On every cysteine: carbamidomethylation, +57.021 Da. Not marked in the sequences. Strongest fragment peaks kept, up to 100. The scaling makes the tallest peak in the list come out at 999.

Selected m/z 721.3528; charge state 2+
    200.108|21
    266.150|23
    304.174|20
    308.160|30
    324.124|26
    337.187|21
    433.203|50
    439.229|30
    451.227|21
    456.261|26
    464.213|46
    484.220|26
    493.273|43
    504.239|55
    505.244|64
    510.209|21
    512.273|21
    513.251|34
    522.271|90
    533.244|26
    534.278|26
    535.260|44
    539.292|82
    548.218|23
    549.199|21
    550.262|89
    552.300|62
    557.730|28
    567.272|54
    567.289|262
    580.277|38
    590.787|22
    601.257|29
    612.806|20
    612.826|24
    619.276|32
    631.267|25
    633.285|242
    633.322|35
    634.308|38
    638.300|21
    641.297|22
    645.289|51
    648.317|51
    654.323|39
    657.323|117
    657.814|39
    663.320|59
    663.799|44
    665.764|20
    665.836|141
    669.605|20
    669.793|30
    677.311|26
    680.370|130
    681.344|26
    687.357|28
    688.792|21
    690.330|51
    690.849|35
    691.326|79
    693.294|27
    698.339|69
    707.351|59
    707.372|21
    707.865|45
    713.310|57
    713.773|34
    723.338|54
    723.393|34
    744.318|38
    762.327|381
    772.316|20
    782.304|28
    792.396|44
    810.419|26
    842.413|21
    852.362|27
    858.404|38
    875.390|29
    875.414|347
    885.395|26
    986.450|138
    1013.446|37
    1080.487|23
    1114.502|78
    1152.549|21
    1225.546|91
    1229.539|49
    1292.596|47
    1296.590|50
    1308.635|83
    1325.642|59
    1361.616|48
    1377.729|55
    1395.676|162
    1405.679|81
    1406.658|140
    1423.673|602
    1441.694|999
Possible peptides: {"KAQQE(-h2o)LEEAEER": "90%"}
Mods: dehydration on E5
Calculated monoisotopic mass: 1440.6845 Da
Intensity explained: 45%
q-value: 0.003
Observed mass: 1440.691 Da
Stretches of unproven order: K1-Q3, E10-R12
Peak labels:
- y3, 433.203
- b4-NH3, 439.229
- b4, 456.261
- y4, 504.239
- b9^2, 505.244
- a5, 539.292
- b5-NH3, 550.262
- b5, 567.289
- y5, 633.285
- b6, 680.370
- y6-H2O, 744.318
- y6, 762.327
- b7-NH3, 792.396
- y7, 875.414
- y8, 986.450
- y9, 1114.502
- y10-NH3, 1225.546
- y11-NH3, 1296.590
- prec, 1441.694

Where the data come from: Digestion was done with trypsin. Which instrument? timsTOF Pro.